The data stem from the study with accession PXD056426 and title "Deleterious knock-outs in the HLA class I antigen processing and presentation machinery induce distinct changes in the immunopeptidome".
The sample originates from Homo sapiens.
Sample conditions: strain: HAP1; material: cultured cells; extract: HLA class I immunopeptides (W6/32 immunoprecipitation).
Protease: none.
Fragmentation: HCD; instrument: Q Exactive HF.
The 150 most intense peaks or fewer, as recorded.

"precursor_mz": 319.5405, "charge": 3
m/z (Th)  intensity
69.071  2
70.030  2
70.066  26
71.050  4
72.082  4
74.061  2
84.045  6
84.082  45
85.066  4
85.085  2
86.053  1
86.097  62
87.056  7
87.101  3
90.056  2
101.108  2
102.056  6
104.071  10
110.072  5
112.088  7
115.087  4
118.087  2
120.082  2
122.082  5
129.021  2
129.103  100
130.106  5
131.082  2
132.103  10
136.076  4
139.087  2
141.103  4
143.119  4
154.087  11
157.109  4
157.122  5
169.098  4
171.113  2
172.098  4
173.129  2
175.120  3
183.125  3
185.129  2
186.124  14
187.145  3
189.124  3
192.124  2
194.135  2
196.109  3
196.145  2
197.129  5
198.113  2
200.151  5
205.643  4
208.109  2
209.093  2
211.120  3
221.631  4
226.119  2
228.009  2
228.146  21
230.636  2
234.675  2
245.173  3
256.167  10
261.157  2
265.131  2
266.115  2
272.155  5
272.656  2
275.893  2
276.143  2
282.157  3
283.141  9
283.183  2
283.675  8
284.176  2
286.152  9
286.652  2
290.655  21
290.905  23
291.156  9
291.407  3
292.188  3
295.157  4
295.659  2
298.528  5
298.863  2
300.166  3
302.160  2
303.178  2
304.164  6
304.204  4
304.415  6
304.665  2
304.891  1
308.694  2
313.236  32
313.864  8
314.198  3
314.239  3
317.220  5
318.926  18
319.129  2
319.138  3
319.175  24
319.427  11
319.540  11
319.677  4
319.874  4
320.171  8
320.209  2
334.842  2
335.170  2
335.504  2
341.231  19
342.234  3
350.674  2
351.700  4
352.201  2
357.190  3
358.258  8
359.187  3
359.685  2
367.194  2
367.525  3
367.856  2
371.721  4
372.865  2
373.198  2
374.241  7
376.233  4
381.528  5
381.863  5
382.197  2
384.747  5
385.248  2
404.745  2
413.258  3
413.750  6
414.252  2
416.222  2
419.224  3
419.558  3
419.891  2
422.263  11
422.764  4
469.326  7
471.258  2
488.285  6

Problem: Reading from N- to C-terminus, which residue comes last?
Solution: L/I (leucine or isoleucine).

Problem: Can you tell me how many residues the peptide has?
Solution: It contains 9 residues.

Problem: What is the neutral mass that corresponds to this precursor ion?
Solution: 955.600 Da [(m/z − 1.00728) × 3].

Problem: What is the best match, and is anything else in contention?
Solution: RAIKNGKGL
How sure: confident
Other candidates: none

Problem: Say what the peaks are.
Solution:
ion	m/z
imm(L/I)	86.097
imm(K-NH3)	84.082
a3	313.236
b2	228.146
b3	341.231
precursor³⁺	319.540
y1	132.103
b5-NH3²⁺	283.675
precursor-NH3³⁺	313.864
imm(R-NH3)	112.088
y4	374.241
b4	469.326
imm(N)	87.056
y5	488.285
a2	200.151
b7²⁺	384.747
y3	317.220
b7-NH3²⁺	376.233
precursor³⁺ 13C	319.874
b2-NH3	211.120
a3 13C	314.239
y2	189.124
precursor-NH3³⁺ 13C	314.198
NGKG internal	357.190
KNG internal	300.166
b3 13C	342.234
imm(L/I) 13C	87.101
b8²⁺	413.258
b5²⁺	292.188
precursor³⁺ 13C2	320.209
y2-H2O	171.113
b8-NH3²⁺	404.745
b7²⁺ 13C	385.248
imm(K-NH3) 13C	85.085
b5-NH3²⁺ 13C	284.176
imm(K)	101.108
b5-H2O²⁺	283.183
y5-NH3	471.258
y6²⁺	308.694